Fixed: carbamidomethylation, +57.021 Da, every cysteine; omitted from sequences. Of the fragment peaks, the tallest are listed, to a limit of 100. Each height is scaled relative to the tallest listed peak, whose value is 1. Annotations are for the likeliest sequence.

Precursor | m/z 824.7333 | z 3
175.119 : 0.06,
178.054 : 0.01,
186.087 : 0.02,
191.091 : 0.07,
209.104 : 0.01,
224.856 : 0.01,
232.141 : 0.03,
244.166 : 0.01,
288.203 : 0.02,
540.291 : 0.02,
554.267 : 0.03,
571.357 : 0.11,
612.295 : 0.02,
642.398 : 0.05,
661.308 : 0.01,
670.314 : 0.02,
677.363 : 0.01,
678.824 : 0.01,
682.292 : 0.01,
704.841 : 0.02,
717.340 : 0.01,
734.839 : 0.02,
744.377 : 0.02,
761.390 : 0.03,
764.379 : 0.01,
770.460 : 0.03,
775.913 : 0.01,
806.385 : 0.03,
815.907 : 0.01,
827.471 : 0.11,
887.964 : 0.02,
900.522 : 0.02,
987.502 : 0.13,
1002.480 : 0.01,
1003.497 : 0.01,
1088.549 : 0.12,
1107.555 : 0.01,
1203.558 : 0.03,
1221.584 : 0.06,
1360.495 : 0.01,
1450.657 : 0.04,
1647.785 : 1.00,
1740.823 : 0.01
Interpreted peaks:
175.119: y1+ +R
288.203: y2+ +L
571.357: y5+ +PSV
642.398: y6+ +A
770.460: y7+ +Q
827.471: y8+ +G
987.502: y9+ +C
1088.549: y10+ +T
540.291: b5+
677.363: b6+ +H
764.379: b7+ +S
1107.555: b11+
554.267: b11++
1221.584: b12+ +N
1203.558: b12-H2O+
734.839: b14-NH3++
Shortlist: {"AAFLHHSATGNNYTCGQAPSVLR": "99%"}
Formula: C106H162N34O33S
Share of listed intensity explained: 35%
Bond coverage: 13 of 22
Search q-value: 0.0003
Source protein: N-acetylmuramoyl-L-alanine amidase (SRIMR7_25030, A0ABY3Z628)
Protein positions: 301-323
Organism: Streptomyces rimosus
Observed mass: 2471.178 Da
Residues whose order the peaks leave open: A1-H5, A8-N11, P19-V21

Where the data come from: Sample origin: Streptomyces rimosus subsp. rimosus. The digesting enzyme was trypsin. Instrument for these spectra: Q Exactive HF. Multiply charged fragments may be listed at their singly charged m/z, since the data were charge-deconvoluted.